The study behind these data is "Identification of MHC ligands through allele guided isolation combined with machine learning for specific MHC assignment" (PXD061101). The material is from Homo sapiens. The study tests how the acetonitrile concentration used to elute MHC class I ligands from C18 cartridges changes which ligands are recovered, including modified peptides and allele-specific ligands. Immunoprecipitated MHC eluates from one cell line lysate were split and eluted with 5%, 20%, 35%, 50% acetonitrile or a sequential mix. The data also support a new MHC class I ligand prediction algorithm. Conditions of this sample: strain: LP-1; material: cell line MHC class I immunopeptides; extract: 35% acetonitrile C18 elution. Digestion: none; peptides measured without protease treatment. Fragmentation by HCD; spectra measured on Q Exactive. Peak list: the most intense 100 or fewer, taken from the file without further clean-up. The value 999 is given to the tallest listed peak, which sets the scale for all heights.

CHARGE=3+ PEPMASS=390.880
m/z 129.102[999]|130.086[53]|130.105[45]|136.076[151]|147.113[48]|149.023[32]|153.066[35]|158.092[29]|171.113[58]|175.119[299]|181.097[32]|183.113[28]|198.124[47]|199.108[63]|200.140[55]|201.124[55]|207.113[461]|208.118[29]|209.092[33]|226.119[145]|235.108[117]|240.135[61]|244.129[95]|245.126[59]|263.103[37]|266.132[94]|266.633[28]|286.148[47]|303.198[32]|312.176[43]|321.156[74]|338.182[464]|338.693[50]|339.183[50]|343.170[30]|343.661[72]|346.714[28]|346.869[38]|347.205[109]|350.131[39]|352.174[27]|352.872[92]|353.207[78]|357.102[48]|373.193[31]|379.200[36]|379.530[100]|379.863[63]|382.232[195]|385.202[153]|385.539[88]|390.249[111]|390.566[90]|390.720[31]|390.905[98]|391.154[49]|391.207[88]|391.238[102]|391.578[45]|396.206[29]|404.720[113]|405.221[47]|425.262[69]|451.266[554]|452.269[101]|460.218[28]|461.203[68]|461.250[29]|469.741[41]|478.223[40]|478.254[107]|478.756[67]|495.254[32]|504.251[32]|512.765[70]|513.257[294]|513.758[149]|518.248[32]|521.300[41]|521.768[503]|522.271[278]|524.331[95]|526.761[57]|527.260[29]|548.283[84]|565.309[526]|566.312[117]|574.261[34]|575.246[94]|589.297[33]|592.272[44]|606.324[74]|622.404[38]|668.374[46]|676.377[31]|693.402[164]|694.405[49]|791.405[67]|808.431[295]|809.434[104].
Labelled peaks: 175.119 y1, 338.182 y2, 451.266 y3, 565.309 y4, 693.402 y5, 347.205 y5^2, 808.431 y6, 404.720 y6^2, 478.254 y7^2, 521.768 y8^2, 606.324 b5, 158.092 y1-NH3, 321.156 y2-NH3, 548.283 y4-NH3, 676.377 y5-NH3, 338.693 y5-NH3^2, 791.405 y6-NH3, 396.206 y6-NH3^2, 469.741 y7-NH3^2, 512.765 y8-H2O^2, 513.257 y8-NH3^2, 198.124 b2-H2O, 199.108 b2-NH3, 460.218 b4-H2O, 461.203 b4-NH3, 589.297 b5-NH3, 352.174 b6-NH3^2, 385.202 precursor-NH3^3, 207.113 int. SF-CO, 235.108 int. SF, 244.129 int. DK, 263.103 int. FD, 136.076 imm. Y, 208.118 int. SF-CO+i, 339.183 y2+i, 385.539 precursor-NH3^3+i, 405.221 y6^2+i, 452.269 y3+i, 478.756 y7^2+i, 513.758 y8-NH3^2+i, 522.271 y8^2+i, 566.312 y4+i, 694.405 y5+i, 809.434 y6+i
Best hit: KSFDKNLYR
Estimated confidence: confident
Elemental formula: C53H83N15O15 | Calculated mass: 1169.6193 Da | Share of listed intensity explained: 60% | Bond coverage: 8 of 8